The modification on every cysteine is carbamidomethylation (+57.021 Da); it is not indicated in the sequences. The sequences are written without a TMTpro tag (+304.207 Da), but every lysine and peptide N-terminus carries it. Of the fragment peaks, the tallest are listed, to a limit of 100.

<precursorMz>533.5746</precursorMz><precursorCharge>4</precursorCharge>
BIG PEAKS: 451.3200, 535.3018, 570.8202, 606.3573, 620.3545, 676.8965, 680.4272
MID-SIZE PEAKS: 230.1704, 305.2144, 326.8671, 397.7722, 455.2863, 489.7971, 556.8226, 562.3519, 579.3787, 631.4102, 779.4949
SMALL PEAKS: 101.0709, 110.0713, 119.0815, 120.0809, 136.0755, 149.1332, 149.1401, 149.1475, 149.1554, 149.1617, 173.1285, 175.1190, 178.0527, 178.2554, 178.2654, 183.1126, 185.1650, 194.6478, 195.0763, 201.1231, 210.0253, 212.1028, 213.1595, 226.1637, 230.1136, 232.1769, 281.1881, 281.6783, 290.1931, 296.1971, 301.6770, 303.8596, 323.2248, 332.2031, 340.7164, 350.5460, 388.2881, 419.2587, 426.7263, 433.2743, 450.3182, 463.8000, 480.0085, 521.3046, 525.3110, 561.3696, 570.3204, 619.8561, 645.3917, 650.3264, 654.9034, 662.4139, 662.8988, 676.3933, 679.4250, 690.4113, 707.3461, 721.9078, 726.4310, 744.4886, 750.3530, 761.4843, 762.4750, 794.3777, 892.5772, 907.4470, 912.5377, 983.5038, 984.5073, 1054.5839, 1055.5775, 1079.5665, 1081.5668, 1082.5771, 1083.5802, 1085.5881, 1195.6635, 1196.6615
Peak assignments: b6²⁺ 620.3545 | b5²⁺ 570.8202 | y1 451.3200 | b7²⁺ 676.8965 | y3 680.4272 | b4²⁺ 535.3018 | y2 579.3787 | b3²⁺ 455.2863 | y2-NH3 562.3519 | y4 779.4949 | tag ion 305.2144 | b2²⁺ 397.7722 | y2-NH3²⁺ 281.6783 | y3²⁺ 340.7164 | int(TQ) 230.1136 | b8²⁺ 726.4310 | int(VT) 201.1231 | int(VI-CO) 185.1650 | int(VI) 213.1595 | y2-H2O 561.3696 | y2²⁺ 290.1931 | y5 892.5772 | int(VT-CO) 173.1285 | y3-NH3²⁺ 332.2031 | immonium Q 101.0709 | y4-H2O 761.4843 | y3-H2O 662.4139 | y1²⁺ 226.1637 | y4-NH3 762.4750 | int(TQ-H2O) 212.1028 | int(VT-H2O) 183.1126
Leading candidate: GKDCAVIVTQK
ID confidence: 99%
Modified residues: only the fixed ones
Elemental formula: C75[13C]21H166N18[15N]6O26S
Precursor mass error: +1.9 ppm
Explained intensity: 69%
Backbone bonds with an ion: 9 of 10
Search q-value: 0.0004
Protein's organism: Mus musculus
Neutral mass: 2130.269 Da
Order taken from the database: G1-K2

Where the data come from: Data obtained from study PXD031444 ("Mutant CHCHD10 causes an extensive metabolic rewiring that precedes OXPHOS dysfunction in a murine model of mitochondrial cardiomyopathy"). The sample material stems from Mus musculus. Sample details: material: heart. The digest was prepared with trypsin. Instrument used: Orbitrap Fusion Lumos. Fragmentation used: HCD.